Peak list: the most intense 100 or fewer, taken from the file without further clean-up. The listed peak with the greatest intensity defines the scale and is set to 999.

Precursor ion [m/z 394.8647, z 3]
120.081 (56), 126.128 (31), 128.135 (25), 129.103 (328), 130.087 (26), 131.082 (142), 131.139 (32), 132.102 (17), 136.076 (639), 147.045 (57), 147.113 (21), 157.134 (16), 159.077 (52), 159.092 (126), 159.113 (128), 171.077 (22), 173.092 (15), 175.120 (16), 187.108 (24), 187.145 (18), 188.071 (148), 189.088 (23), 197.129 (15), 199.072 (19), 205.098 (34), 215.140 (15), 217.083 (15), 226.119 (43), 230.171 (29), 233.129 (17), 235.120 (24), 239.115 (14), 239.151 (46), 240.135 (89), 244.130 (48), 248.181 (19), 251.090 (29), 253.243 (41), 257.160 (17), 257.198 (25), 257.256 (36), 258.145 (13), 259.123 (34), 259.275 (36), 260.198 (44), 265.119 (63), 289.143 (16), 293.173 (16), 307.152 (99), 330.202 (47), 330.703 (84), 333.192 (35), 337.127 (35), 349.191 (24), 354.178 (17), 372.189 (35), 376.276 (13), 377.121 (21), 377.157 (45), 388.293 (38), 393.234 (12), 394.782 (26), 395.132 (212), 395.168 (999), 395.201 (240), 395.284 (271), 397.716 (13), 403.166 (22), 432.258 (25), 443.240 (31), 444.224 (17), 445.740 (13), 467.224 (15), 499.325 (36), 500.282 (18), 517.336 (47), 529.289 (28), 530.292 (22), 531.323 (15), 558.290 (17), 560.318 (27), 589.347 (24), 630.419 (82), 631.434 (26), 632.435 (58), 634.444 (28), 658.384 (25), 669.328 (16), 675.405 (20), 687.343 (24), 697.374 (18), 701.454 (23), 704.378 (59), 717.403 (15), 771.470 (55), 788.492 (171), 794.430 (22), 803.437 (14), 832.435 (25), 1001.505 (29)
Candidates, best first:
1. YESVDKQKW	very high
Mods: none
Molecular formula: C54H79N13O17
Stretches of unproven order: Y1-E2, K6-Q7
Fragment matches: 136.076 imm Y | 159.092 imm W | 205.098 y1 | 265.119 a2 | 333.192 y2 | 372.189 int(DKQ) | 443.240 y3-H2O | 444.224 y3-NH3 | 445.740 y7²⁺ | 500.282 int(DKQK) | 589.347 y4 | 687.343 y5-NH3 | 704.378 y5 | 803.437 y6 | 1001.505 y8-H2O

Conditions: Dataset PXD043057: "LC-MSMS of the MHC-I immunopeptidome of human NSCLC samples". Sample organism: Homo sapiens. Conditions of this sample: material: lung tumor tissue; clinical group: non-small cell lung carcinoma; extract: MHC class I immunoprecipitation (W6/32), eluted peptides. Prep note: protease digestion skipped. The measurements were made on orbitrap.